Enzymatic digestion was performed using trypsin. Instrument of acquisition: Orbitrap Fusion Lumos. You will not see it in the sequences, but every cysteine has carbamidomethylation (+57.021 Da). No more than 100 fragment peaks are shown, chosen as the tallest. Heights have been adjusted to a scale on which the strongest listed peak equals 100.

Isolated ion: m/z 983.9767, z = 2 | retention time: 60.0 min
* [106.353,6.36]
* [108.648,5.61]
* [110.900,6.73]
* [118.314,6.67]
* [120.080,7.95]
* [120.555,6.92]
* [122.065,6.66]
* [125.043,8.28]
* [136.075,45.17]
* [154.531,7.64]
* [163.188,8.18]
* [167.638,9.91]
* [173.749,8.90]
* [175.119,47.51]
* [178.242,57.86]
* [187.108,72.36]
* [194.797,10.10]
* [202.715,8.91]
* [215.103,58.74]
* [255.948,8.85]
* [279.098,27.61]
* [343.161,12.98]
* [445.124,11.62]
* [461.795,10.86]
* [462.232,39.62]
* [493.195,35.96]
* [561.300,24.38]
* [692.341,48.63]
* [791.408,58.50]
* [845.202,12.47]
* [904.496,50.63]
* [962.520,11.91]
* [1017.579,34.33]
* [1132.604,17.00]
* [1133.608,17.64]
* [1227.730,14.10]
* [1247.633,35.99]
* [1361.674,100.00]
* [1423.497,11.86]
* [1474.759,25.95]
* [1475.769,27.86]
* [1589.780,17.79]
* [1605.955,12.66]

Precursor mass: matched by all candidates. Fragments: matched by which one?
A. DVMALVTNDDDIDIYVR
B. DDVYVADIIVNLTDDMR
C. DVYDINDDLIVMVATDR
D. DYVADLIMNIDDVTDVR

Best fit: C

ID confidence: secure, 99%
Fragment ions: 175.119 -> y1, 462.232 -> y4, 561.300 -> y5, 692.341 -> y6, 791.408 -> y7, 904.496 -> y8, 1017.579 -> y9, 1132.604 -> y10, 1247.633 -> y11, 1361.674 -> y12, 1474.759 -> y13, 1589.780 -> y14, 215.103 -> b2, 493.195 -> b4, 187.108 -> a2, 279.098 -> internal YD, 343.161 -> internal DIN, 136.075 -> Imm-Y, 1133.608 -> y10 13C, 1475.769 -> y13 13C